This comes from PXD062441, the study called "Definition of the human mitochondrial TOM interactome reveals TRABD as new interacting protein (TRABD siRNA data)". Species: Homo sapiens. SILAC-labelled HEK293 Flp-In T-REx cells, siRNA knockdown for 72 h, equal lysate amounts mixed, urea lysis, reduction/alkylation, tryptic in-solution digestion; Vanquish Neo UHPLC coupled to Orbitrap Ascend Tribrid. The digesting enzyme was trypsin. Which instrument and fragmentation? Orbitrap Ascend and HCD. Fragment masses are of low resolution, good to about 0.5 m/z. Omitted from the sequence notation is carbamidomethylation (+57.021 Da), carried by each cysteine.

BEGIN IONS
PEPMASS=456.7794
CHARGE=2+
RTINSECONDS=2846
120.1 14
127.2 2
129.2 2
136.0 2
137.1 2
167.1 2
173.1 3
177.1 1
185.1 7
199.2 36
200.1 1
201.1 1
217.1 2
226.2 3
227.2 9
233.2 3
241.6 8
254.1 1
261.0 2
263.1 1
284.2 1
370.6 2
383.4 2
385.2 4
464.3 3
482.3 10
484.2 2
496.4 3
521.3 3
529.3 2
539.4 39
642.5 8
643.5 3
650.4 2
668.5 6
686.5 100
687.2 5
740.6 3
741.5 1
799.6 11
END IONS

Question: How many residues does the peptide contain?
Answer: The peptide is 8 residues long.

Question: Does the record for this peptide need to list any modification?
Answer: Yes. What should be reported: a heavy SILAC label on R8.

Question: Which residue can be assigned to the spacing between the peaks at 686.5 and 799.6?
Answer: The spacing comes out at 113.1. That corresponds to leucine or isoleucine (L/I), residue mass 113.1.

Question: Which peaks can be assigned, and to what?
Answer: 185.1 [y1+ +R[Label:13C(6)15N(4)]], 284.2 [y2+ +V], 385.2 [y3+ +T], 482.3 [y4+ +P], 241.6 [y4++], 539.4 [y5+ +G], 686.5 [y6+ +F], 799.6 [y7+ +L], 227.2 [b2+ +LL], 464.3 [y4-H2O+], 521.3 [y5-H2O+], 668.5 [y6-H2O+], 199.2 [a2+], 120.1 [Imm-F]

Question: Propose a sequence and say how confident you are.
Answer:
  LLFGPTVR[Label:13C(6)15N(4)] (confidence 99%)